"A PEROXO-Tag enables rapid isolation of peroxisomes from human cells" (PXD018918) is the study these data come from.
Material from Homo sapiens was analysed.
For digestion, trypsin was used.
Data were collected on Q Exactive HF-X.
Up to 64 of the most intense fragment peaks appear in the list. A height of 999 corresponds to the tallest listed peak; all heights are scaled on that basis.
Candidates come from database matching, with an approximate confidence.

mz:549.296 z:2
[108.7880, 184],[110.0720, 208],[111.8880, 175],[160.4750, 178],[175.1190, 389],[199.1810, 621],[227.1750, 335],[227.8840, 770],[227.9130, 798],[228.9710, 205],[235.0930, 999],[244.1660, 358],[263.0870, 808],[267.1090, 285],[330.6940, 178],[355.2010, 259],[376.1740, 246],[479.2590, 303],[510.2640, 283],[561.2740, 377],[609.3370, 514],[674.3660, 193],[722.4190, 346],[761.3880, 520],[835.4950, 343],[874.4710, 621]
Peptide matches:
1. C[Methylthio]LLLVHEPK | 99%
Modifications: methylthio (MMTS) blocking on C1
Calculated mass: 1096.5773 Da
Matched intensity: 56%
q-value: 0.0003
Measured neutral mass: 1096.577 Da
Fragment matches: 244.1660 y2 +PK, 510.2640 y4 +HE, 609.3370 y5 +V, 722.4190 y6 +L, 835.4950 y7 +L, 263.0870 b2 +C[Methylthio]L, 376.1740 b3 +L, 355.2010 y3-18, 235.0930 a2, 199.1810 internal LL-28, 227.1750 internal LL, 267.1090 internal HE, 479.2590 internal LVHE, 110.0720 immonium H